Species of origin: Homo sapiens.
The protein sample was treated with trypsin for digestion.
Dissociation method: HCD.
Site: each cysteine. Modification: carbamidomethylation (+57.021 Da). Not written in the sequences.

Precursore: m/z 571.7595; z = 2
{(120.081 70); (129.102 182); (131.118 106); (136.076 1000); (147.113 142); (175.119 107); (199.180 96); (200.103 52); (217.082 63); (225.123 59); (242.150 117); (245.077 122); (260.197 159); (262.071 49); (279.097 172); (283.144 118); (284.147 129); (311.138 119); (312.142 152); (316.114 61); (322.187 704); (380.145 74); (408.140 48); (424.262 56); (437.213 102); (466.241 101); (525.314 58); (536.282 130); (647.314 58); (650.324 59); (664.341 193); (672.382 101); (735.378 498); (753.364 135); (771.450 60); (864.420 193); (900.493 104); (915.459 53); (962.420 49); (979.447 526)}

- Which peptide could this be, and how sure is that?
  YN(deam)EAQVDFR
Match probability: 99%

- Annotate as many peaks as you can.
  175.119,y1
322.187,y2
437.213,y3
536.282,y4
664.341,y5
735.378,y6
864.420,y7
979.447,y8
279.097,b2
408.140,b3
647.314,y5-NH3
962.420,y8-NH3
262.071,b2-NH3
380.145,a3
200.103,internal-AQ
217.082,internal-N(deam)E-CO
245.077,internal-N(deam)E
316.114,internal-N(deam)EA
120.081,immonium F
136.076,immonium Y

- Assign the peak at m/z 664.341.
  Peak m/z 664.341 -> y5: the last 5 residues (QVDFR), charge 1+.

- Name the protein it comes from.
  Syntaxin-3 (STX3, Q13277), residues 134 to 142.